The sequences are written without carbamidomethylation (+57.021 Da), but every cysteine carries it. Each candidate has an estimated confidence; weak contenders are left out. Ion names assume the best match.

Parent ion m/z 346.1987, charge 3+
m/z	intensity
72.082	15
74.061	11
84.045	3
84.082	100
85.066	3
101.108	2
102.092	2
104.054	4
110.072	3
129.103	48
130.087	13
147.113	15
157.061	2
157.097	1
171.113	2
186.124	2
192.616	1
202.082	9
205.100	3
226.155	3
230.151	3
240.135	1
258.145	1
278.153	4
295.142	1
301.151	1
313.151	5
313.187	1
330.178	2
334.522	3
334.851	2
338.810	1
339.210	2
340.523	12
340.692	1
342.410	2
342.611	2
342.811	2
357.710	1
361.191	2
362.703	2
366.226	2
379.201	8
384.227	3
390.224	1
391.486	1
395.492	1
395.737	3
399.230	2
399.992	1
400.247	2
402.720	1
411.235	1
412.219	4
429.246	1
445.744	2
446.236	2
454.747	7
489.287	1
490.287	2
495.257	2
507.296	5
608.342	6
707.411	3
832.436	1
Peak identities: 72.082 is V immonium, 74.061 is y1(2+), 84.082 is K-NH3 immonium, 101.108 is a1, 104.054 is M immonium, 129.103 is y1-H2O, 130.087 is y1-NH3, 147.113 is y1, 278.153 is y2, 301.151 is int. SNV, 313.151 is b3-NH3, 330.178 is b3, 340.523 is p-NH3(3+), 361.191 is y3-H2O, 379.201 is y3, 402.720 is y7-NH3(2+), 411.235 is y7(2+), 412.219 is b4-NH3, 429.246 is b4, 445.744 is b8(2+), 446.236 is y8-NH3(2+), 454.747 is y8(2+), 489.287 is y4-H2O, 507.296 is y4, 608.342 is y5, 707.411 is y6
Sequences that fit: {"KSNVTKTMK": "99%"}
Modifications: none
Theoretical neutral mass: 1035.5747 Da
Matched intensity: 78%
Protein match: PRELI domain-containing protein 1, mitochondrial (PRELID1, Q9Y255)
Position in protein: 152-160
Protein's organism: Homo sapiens
Measured neutral mass: 1035.574 Da
Stretches of unproven order: none

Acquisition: In terms of species, the sample is from Homo sapiens. Sample conditions: material: glioblastoma cell line cells. The method of fragmentation was HCD.